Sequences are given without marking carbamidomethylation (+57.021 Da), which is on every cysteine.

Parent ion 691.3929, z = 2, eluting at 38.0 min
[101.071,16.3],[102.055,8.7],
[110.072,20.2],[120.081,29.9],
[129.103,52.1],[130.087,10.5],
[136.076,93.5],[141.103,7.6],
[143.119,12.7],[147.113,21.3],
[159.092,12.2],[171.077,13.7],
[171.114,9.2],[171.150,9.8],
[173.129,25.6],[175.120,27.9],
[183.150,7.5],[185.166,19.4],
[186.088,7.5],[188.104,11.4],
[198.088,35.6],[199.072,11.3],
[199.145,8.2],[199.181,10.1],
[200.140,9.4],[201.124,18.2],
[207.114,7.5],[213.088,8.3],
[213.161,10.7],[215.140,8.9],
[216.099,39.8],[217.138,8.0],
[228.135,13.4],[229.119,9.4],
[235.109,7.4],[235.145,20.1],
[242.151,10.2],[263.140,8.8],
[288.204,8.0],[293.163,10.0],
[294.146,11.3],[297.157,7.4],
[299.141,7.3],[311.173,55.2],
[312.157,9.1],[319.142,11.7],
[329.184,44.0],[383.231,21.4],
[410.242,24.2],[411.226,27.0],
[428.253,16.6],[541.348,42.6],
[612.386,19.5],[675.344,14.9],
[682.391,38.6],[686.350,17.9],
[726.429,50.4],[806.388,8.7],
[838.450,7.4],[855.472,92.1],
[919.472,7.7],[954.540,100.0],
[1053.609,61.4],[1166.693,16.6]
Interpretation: QSIVVENAPLGVR
Certainty: 99%
PTMs: none
Chemical formula: C60H104N18O19
Theoretical neutral mass: 1380.7725 Da
Bond coverage: 8 of 12
Measured neutral mass: 1380.771 Da
Identified fragments:
954.54	y9
855.47	y8
1053.61	y10
311.17	b3-18
726.43	y7
329.18	b3
541.35	y5
216.10	b2
682.39	precursor-18(2+)
198.09	b2-18
175.12	y1
411.23	b4-17
173.13	SI-28 internal
410.24	b4-18
612.39	y6
185.17	IV-28 internal
201.12	SI internal
428.25	b4
1166.69	y11
101.07	a1
143.12	LG-28 internal
188.10	a2
199.07	b2-17
213.16	IV internal
171.15	VV-28 internal
229.12	VE internal
171.11	LG internal
312.16	b3-17
102.06	imm(E)
199.15	VV internal
186.09	NA internal
838.45	y8-17

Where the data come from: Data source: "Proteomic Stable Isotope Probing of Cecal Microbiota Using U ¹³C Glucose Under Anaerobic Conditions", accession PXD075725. Proteomic stable isotope probing was used to identify active members of mouse cecal microbiota that assimilate carbon from glucose. Cecal microbiota were incubated anaerobically in deoxygenated M9 medium with 100% U-13C glucose, and proteins were analysed by metaproteomics to measure 13C incorporation. Recorded for this sample: organism: mouse cecal microbiota; treatment: 100% U-13C glucose labelling; medium: deoxygenated M9 medium with 0.3 g/L sodium thioglycolate; setting: anaerobic incubation. The proteins had been digested by trypsin. Data were collected with HCD fragmentation on Orbitrap Fusion Lumos.